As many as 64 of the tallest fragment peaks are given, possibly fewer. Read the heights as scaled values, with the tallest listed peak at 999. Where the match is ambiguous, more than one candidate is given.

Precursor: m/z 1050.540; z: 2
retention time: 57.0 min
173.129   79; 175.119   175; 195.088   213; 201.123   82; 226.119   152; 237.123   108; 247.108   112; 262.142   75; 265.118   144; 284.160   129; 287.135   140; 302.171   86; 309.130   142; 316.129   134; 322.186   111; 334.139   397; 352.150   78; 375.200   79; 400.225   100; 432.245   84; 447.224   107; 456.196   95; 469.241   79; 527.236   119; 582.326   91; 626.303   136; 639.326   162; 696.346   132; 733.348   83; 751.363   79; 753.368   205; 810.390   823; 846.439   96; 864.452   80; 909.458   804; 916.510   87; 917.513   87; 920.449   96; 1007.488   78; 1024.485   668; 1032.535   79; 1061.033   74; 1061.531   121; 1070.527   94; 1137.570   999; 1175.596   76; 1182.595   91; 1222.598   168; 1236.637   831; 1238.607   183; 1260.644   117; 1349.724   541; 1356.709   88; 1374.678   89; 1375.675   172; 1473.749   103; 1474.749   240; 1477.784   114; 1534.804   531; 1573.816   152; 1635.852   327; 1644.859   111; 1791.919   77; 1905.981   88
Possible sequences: {"YTSLTGQLVLDVGGGPGYFR": "99%"}
Modified residues: none; Formula: C96H146N24O29; Explained intensity: 67%; Observed mass: 2099.065 Da; Residues whose order the peaks leave open: Y1-T2, P16-Y18
Fragment annotation: 175.119: y1 | 322.186: y2 | 639.326: y5 | 696.346: y6 | 753.368: y7 | 810.390: y8 | 909.458: y9 | 1024.485: y10 | 1137.570: y11 | 1236.637: y12 | 1349.724: y13 | 1477.784: y14 | 1534.804: y15 | 1635.852: y16 | 265.118: b2 | 352.150: b3 | 751.363: b7 | 864.452: b8 | 247.108: b2-H2O | 334.139: b3-H2O | 447.224: b4-H2O | 733.348: b7-H2O | 846.439: b8-H2O | 237.123: a2 | 173.129: SL-CO internal | 201.123: SL internal | 284.160: TSL-H2O internal | 287.135: TGQ internal | 302.171: TSL internal

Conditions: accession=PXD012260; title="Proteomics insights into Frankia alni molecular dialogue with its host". The biological material was derived from Frankia alni ACN14a. Conditions of this sample: strain: ACN14a. Enzyme: trypsin. The mass spectrometer was Q Exactive.